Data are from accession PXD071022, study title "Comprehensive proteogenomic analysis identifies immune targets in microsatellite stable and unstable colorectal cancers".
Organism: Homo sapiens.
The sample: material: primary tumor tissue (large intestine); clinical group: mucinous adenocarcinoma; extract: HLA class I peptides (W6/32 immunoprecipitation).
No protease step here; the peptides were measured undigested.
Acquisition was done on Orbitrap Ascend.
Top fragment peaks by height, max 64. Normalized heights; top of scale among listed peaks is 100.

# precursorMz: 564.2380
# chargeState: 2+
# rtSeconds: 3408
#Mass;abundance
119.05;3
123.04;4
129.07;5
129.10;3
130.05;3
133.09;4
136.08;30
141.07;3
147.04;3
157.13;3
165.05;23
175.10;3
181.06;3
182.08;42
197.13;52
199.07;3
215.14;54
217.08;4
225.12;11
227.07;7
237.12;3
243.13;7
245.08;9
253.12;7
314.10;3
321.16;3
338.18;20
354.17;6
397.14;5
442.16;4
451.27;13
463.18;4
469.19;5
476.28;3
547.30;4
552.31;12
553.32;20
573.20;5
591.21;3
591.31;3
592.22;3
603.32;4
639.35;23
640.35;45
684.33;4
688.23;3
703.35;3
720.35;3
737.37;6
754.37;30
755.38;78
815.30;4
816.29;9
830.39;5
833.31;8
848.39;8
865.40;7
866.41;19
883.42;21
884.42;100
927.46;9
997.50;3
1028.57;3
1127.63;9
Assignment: ETDNMNQIY
Chance of being right: 0.85
Lower-ranked matches: EDTNMNQIY (0.05)
The peaks leave doubt about the order of one residue pair.
Modifications: none | Molecular formula: C46H70N12O19S | Intensity explained: 13% | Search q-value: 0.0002 | Precursor neutral mass: 1126.461 Da
Fragment matches (top candidate): {"imm. Y": 136.08, "y1": 182.08, "b4-H2O": 442.16, "b5-H2O": 573.20, "b5": 591.21, "b6-NH3": 688.23, "b7-H2O": 815.30, "b7-NH3": 816.29, "b7": 833.31}
Probable co-eluting peptide: ELEDSTLRY [z=2] - b2 243.13, y2 338.18, y3 451.27, y4 552.31, y5 639.35, y6 754.37, y7 883.42